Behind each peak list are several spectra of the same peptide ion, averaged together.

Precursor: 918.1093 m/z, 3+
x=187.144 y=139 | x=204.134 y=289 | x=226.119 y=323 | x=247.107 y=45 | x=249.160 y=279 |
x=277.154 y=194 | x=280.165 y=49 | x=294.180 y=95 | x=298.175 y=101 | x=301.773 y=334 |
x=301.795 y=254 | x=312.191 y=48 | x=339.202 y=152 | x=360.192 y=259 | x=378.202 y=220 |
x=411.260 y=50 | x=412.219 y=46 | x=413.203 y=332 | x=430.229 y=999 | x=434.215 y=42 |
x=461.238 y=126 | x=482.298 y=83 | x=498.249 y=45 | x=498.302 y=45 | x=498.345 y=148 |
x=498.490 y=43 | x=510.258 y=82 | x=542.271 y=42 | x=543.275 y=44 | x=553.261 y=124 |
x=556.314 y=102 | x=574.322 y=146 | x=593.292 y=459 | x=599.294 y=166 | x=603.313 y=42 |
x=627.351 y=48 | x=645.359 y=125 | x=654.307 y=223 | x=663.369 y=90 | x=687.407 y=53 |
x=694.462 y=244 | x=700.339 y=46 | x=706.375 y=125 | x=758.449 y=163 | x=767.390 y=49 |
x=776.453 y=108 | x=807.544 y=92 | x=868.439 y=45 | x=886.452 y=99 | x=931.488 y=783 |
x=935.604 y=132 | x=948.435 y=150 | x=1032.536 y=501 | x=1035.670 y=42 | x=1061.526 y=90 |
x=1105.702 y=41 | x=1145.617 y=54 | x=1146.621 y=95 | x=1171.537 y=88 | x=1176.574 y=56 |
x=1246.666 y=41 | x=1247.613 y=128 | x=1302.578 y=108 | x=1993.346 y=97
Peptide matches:
1. IYTLTLAPS[+79.9663]LDS[+79.9663]ATITPQIYPEGK, probability 30%
2. IYTLT[+79.9663]LAPS[+79.9663]LDSATITPQIYPEGK, probability 25%
3. IYTLT[+79.9663]LAPSLDS[+79.9663]ATITPQIYPEGK, probability 15%
4. IYT[+79.9663]LTLAPS[+79.9663]LDSATITPQIYPEGK, probability 5%
Explained peaks, assuming the first:
204.13	y2
430.23	y4
593.29	y5
706.38	y6
931.49	y8
1032.54	y9
1145.62	y10
1246.67	y11
277.15	b2
378.20	b3
776.45	b7
412.22	y4-H2O
413.20	y4-NH3
360.19	b3-H2O
574.32	b5-H2O
687.41	b6-H2O
758.45	b7-H2O
249.16	a2
226.12	int PQ
294.18	int ITP-H2O
312.19	int ITP
339.20	int PQI

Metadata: This one is from Escherichia coli. For these spectra the fragmentation method was HCD.